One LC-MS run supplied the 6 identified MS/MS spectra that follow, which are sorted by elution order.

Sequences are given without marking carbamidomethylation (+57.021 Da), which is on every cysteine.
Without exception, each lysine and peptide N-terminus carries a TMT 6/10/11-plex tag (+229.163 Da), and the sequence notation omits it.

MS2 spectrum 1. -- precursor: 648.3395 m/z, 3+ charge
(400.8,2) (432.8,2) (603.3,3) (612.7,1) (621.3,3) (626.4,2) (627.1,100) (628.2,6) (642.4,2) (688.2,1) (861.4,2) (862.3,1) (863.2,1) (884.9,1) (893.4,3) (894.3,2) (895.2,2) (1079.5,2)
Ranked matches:
#1 SENQYVEAM[+15.9949]NKR 90%
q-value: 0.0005 | Neutral mass: 1941.997 Da | Order not fixed by the main ion series: S1-E7, A8-R12
Labelled peaks:
(400.8,2)(n/a) (432.8,2)(n/a) (603.3,3)(n/a) (612.7,1)(n/a) (621.3,3)(n/a) (626.4,2)(n/a) (627.1,100)(n/a) (628.2,6)(n/a) (642.4,2)(n/a) (688.2,1)(n/a) (861.4,2)(n/a) (862.3,1)(n/a) (863.2,1)(n/a) (884.9,1)(n/a) (893.4,3)(n/a) (894.3,2)(n/a) (895.2,2)(n/a) (1079.5,2)(b(7))

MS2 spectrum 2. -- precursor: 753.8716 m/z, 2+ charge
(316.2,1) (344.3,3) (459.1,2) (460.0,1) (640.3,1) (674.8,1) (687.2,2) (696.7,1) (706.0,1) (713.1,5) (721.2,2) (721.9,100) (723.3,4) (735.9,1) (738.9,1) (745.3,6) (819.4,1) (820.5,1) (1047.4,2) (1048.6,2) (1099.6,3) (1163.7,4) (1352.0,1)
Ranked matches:
#1 NPM[+15.9949]NVSGLCNR 90%
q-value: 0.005 | Neutral mass: 1505.729 Da | Order not fixed by the main ion series: P2-R11
Labelled peaks:
(316.2,1)(n/a) (344.3,3)(b(1)) (459.1,2)(n/a) (460.0,1)(n/a) (640.3,1)(n/a) (674.8,1)(n/a) (687.2,2)(n/a) (696.7,1)(n/a) (706.0,1)(n/a) (713.1,5)(n/a) (721.2,2)(n/a) (721.9,100)(n/a) (723.3,4)(n/a) (735.9,1)(n/a) (738.9,1)(n/a) (745.3,6)(n/a) (819.4,1)(n/a) (820.5,1)(n/a) (1047.4,2)(n/a) (1048.6,2)(y(9)-H2O) (1099.6,3)(n/a) (1163.7,4)(y(10)) (1352.0,1)(n/a)

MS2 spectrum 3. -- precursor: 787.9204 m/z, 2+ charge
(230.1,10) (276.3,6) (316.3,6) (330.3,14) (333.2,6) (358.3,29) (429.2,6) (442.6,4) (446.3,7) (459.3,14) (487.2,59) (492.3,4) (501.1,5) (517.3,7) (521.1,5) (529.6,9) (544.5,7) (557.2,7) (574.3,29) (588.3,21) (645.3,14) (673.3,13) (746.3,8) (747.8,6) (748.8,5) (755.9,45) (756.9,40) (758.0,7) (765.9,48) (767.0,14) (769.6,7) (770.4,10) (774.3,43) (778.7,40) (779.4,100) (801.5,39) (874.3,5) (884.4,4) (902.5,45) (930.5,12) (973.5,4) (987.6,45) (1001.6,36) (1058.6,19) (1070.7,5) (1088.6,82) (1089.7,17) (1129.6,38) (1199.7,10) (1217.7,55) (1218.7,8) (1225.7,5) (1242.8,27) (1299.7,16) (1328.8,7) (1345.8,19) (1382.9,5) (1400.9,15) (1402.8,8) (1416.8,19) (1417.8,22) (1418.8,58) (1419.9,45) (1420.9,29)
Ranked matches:
#1 QETGEQVGALGTR 99%
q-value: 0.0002 | Neutral mass: 1573.826 Da | Order not fixed by the main ion series: none
Labelled peaks:
(230.1,10)(n/a) (276.3,6)(y(2)) (316.3,6)(y(3)-NH3) (330.3,14)(a(1)) (333.2,6)(y(3)) (358.3,29)(b(1)) (429.2,6)(y(4)-NH3) (442.6,4)(n/a) (446.3,7)(y(4)) (459.3,14)(a(2)) (487.2,59)(b(2)) (492.3,4)(n/a) (501.1,5)(n/a) (517.3,7)(y(5)) (521.1,5)(n/a) (529.6,9)(n/a) (544.5,7)(n/a) (557.2,7)(y(6)-NH3) (574.3,29)(y(6)) (588.3,21)(b(3)) (645.3,14)(b(4)) (673.3,13)(y(7)) (746.3,8)(a(5)) (747.8,6)(n/a) (748.8,5)(n/a) (755.9,45)(n/a) (756.9,40)(n/a) (758.0,7)(n/a) (765.9,48)(n/a) (767.0,14)(n/a) (769.6,7)(n/a) (770.4,10)(n/a) (774.3,43)(b(5)) (778.7,40)(p-H2O²⁺) (779.4,100)(n/a) (801.5,39)(y(8)) (874.3,5)(n/a) (884.4,4)(b(6)-H2O) (902.5,45)(b(6)) (930.5,12)(y(9)) (973.5,4)(a(7)) (987.6,45)(y(10)) (1001.6,36)(b(7)) (1058.6,19)(b(8)) (1070.7,5)(y(11)-H2O) (1088.6,82)(y(11)) (1089.7,17)(y(11) M+1) (1129.6,38)(b(9)) (1199.7,10)(y(12)-H2O) (1217.7,55)(y(12)) (1218.7,8)(y(12) M+1) (1225.7,5)(b(10)-NH3) (1242.8,27)(b(10)) (1299.7,16)(b(11)) (1328.8,7)(n/a) (1345.8,19)(n/a) (1382.9,5)(b(12)-H2O) (1400.9,15)(b(12)) (1402.8,8)(n/a) (1416.8,19)(n/a) (1417.8,22)(n/a) (1418.8,58)(n/a) (1419.9,45)(n/a) (1420.9,29)(n/a)

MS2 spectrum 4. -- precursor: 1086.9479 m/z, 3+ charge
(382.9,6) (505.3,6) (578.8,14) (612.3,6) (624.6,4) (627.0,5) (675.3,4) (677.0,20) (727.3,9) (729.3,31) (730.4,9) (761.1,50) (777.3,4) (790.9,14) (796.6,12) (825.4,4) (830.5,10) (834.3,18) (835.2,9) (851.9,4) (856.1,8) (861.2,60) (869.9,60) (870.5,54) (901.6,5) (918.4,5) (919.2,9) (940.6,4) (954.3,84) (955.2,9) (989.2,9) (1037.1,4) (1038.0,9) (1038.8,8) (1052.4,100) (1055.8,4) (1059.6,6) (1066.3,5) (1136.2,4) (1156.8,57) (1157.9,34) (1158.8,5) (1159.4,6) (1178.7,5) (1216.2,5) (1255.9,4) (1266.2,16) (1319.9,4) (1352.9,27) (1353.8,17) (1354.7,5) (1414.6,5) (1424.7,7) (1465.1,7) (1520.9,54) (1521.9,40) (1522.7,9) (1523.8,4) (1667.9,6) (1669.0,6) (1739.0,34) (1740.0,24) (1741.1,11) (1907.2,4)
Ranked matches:
#1 TPKPTTPAAEQSAPAPVPASATPQAGK 99%
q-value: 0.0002 | Neutral mass: 3257.822 Da | Order not fixed by the main ion series: P2-A8, A9-E10, P14-A15, P23-K27
Labelled peaks:
(382.9,6)(n/a) (505.3,6)(n/a) (578.8,14)(y(10)²⁺) (612.3,6)(n/a) (624.6,4)(n/a) (627.0,5)(b(8)²⁺) (675.3,4)(n/a) (677.0,20)(y(12)²⁺) (727.3,9)(b(10)²⁺) (729.3,31)(y(5)) (730.4,9)(y(5) M+1) (761.1,50)(y(14)²⁺) (777.3,4)(n/a) (790.9,14)(b(11)²⁺) (796.6,12)(y(15)²⁺) (825.4,4)(n/a) (830.5,10)(y(6)) (834.3,18)(n/a) (835.2,9)(n/a) (851.9,4)(n/a) (856.1,8)(n/a) (861.2,60)(b(13)-H2O²⁺) (869.9,60)(b(13)²⁺) (870.5,54)(n/a) (901.6,5)(y(7)) (918.4,5)(n/a) (919.2,9)(n/a) (940.6,4)(n/a) (954.3,84)(b(15)²⁺) (955.2,9)(n/a) (989.2,9)(n/a) (1037.1,4)(n/a) (1038.0,9)(n/a) (1038.8,8)(n/a) (1052.4,100)(b(17)²⁺) (1055.8,4)(n/a) (1059.6,6)(y(9)) (1066.3,5)(n/a) (1136.2,4)(b(19)²⁺) (1156.8,57)(y(10)) (1157.9,34)(y(10) M+1) (1158.8,5)(n/a) (1159.4,6)(n/a) (1178.7,5)(n/a) (1216.2,5)(n/a) (1255.9,4)(y(11)) (1266.2,16)(b(22)²⁺) (1319.9,4)(n/a) (1352.9,27)(y(12)) (1353.8,17)(y(12) M+1) (1354.7,5)(n/a) (1414.6,5)(n/a) (1424.7,7)(n/a) (1465.1,7)(y(26)²⁺) (1520.9,54)(y(14)) (1521.9,40)(y(14) M+1) (1522.7,9)(n/a) (1523.8,4)(n/a) (1667.9,6)(b(12)) (1669.0,6)(b(12) M+1) (1739.0,34)(b(13)) (1740.0,24)(b(13) M+1) (1741.1,11)(n/a) (1907.2,4)(b(15))

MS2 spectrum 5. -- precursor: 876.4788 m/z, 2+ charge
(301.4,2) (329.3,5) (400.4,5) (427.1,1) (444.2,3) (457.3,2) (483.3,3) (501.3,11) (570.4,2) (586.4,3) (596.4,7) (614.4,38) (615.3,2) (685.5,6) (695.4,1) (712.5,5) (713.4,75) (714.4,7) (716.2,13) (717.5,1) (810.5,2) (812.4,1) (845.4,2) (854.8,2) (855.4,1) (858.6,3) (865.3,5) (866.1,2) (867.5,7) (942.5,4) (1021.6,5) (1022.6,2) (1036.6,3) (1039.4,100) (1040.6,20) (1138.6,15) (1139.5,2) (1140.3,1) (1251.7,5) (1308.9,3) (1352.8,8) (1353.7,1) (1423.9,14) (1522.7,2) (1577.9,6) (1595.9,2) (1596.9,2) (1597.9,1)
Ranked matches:
#1 VATLVPPEGSQPGDR 99%
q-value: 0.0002 | Neutral mass: 1750.943 Da | Order not fixed by the main ion series: P7-E8, G9-Q11, P12-D14
Labelled peaks:
(301.4,2)(a(1)) (329.3,5)(n/a) (400.4,5)(b(2)) (427.1,1)(n/a) (444.2,3)(y(4)) (457.3,2)(n/a) (483.3,3)(b(3)-H2O) (501.3,11)(b(3)) (570.4,2)(n/a) (586.4,3)(a(4)) (596.4,7)(b(4)-H2O) (614.4,38)(b(4)) (615.3,2)(b(4) M+1) (685.5,6)(a(5)) (695.4,1)(n/a) (712.5,5)(y(14)²⁺) (713.4,75)(b(5)) (714.4,7)(b(5) M+1) (716.2,13)(y(7)) (717.5,1)(n/a) (810.5,2)(b(6)) (812.4,1)(n/a) (845.4,2)(n/a) (854.8,2)(n/a) (855.4,1)(n/a) (858.6,3)(n/a) (865.3,5)(n/a) (866.1,2)(n/a) (867.5,7)(p-H2O²⁺) (942.5,4)(y(9)) (1021.6,5)(y(10)-H2O) (1022.6,2)(n/a) (1036.6,3)(b(8)) (1039.4,100)(y(10)) (1040.6,20)(y(10) M+1) (1138.6,15)(y(11)) (1139.5,2)(y(11) M+1) (1140.3,1)(n/a) (1251.7,5)(y(12)) (1308.9,3)(b(11)) (1352.8,8)(y(13)) (1353.7,1)(y(13) M+1) (1423.9,14)(y(14)) (1522.7,2)(n/a) (1577.9,6)(b(14)) (1595.9,2)(n/a) (1596.9,2)(n/a) (1597.9,1)(n/a)

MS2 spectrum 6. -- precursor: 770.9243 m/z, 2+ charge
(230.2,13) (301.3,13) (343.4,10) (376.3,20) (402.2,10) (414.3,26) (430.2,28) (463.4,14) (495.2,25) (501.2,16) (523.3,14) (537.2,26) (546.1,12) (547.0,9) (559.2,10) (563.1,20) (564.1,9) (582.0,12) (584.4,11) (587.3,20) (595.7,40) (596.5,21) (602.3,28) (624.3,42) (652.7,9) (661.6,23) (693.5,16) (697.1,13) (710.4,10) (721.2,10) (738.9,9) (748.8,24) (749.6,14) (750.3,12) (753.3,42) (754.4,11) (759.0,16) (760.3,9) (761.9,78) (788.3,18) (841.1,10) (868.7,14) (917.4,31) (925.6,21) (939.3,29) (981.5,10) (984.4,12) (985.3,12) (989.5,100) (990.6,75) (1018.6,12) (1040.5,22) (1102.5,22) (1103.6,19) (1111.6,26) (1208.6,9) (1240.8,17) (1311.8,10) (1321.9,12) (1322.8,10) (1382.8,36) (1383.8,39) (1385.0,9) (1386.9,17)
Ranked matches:
#1 AEATWETFK 99%
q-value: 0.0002 | Neutral mass: 1539.834 Da | Order not fixed by the main ion series: none
Labelled peaks:
(230.2,13)(n/a) (301.3,13)(b(1)) (343.4,10)(n/a) (376.3,20)(y(1)) (402.2,10)(a(2)) (414.3,26)(n/a) (430.2,28)(b(2)) (463.4,14)(n/a) (495.2,25)(n/a) (501.2,16)(b(3)) (523.3,14)(y(2)) (537.2,26)(n/a) (546.1,12)(n/a) (547.0,9)(n/a) (559.2,10)(n/a) (563.1,20)(n/a) (564.1,9)(n/a) (582.0,12)(n/a) (584.4,11)(b(4)-H2O) (587.3,20)(n/a) (595.7,40)(n/a) (596.5,21)(n/a) (602.3,28)(b(4)) (624.3,42)(y(3)) (652.7,9)(n/a) (661.6,23)(n/a) (693.5,16)(n/a) (697.1,13)(n/a) (710.4,10)(n/a) (721.2,10)(n/a) (738.9,9)(n/a) (748.8,24)(n/a) (749.6,14)(n/a) (750.3,12)(n/a) (753.3,42)(y(4)) (754.4,11)(y(4) M+1) (759.0,16)(n/a) (760.3,9)(n/a) (761.9,78)(p-H2O²⁺) (788.3,18)(b(5)) (841.1,10)(n/a) (868.7,14)(n/a) (917.4,31)(b(6)) (925.6,21)(n/a) (939.3,29)(n/a) (981.5,10)(n/a) (984.4,12)(n/a) (985.3,12)(n/a) (989.5,100)(n/a) (990.6,75)(n/a) (1018.6,12)(n/a) (1040.5,22)(y(6)) (1102.5,22)(n/a) (1103.6,19)(n/a) (1111.6,26)(y(7)) (1208.6,9)(n/a) (1240.8,17)(n/a) (1311.8,10)(n/a) (1321.9,12)(n/a) (1322.8,10)(n/a) (1382.8,36)(n/a) (1383.8,39)(n/a) (1385.0,9)(n/a) (1386.9,17)(n/a)

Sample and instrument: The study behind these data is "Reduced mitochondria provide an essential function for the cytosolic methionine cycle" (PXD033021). Organism(s): Paratrimastix pyriformis. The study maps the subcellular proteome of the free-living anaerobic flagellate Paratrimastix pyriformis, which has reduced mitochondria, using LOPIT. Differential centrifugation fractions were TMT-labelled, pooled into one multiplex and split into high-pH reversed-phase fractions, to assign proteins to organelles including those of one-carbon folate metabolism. Differential centrifugation fractions (9 pellets plus cytosol); SP3 trypsin digestion; TMT10plex labelling; pooled and high-pH reversed-phase fractionated into 8 fractions; nanoLC on 50 cm EASY-Spray column, Orbitrap Fusion SPS-MS3. Conditions of this sample: material: cells; tmt channels: differential centrifugation subcellular fractions (LOPIT). Proteins were proteolysed with trypsin. Fragmentation was carried out by CID, with Orbitrap Fusion as the instrument. Expect fragment mass errors of up to 0.5 m/z.